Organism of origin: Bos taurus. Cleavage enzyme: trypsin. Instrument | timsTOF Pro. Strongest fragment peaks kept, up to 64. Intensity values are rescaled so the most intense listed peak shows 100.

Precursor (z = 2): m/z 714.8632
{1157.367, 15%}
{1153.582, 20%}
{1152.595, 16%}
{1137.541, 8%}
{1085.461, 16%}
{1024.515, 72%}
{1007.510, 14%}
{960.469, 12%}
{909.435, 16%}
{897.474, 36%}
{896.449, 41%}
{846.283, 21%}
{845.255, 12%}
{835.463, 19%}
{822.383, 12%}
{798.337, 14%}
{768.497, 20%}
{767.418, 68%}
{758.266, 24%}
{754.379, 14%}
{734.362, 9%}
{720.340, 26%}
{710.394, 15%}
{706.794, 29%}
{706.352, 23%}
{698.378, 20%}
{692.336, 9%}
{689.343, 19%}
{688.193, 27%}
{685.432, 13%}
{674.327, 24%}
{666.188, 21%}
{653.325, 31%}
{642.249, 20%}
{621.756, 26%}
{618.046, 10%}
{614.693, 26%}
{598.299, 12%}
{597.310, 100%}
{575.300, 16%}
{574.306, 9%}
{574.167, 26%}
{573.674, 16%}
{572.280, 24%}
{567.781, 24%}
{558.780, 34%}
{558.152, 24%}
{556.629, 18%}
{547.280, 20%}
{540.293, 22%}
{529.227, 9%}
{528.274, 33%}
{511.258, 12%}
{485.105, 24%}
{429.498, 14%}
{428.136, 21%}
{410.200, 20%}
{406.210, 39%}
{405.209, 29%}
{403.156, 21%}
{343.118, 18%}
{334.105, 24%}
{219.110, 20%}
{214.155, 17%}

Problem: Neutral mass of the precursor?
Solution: (m/z − 1.00728) × 2 = 1427.712 Da.

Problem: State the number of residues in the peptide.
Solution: 12 residues.

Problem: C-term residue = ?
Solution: R = arginine.

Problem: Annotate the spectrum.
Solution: 540.29 y(4), 597.31 y(5) +G, 710.39 y(6) +I, 767.42 y(7) +G, 896.45 y(8) +E, 1024.52 y(9) +Q, 1152.60 y(10) +Q, 405.21 b(3) +IYQ, 960.47 b(9), 1007.51 y(9)-NH3, 567.78 y(10)-H2O++, 706.35 precursor-NH3++

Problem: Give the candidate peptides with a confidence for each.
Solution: IYQQEGIGAFFR
How sure: very high

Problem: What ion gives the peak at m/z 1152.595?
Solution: For m/z 1152.595, the assignment is y(10): the last 10 residues (QQEGIGAFFR), charge 1+.

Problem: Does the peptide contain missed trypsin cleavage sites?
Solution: The peptide contains none.

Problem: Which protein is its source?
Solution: ADP/ATP translocase 4 (SLC25A31, Q2YDD9), residues 275 to 286.

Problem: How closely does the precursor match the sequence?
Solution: By calculation the m/z is 714.8672, which means an error of -5.5 ppm.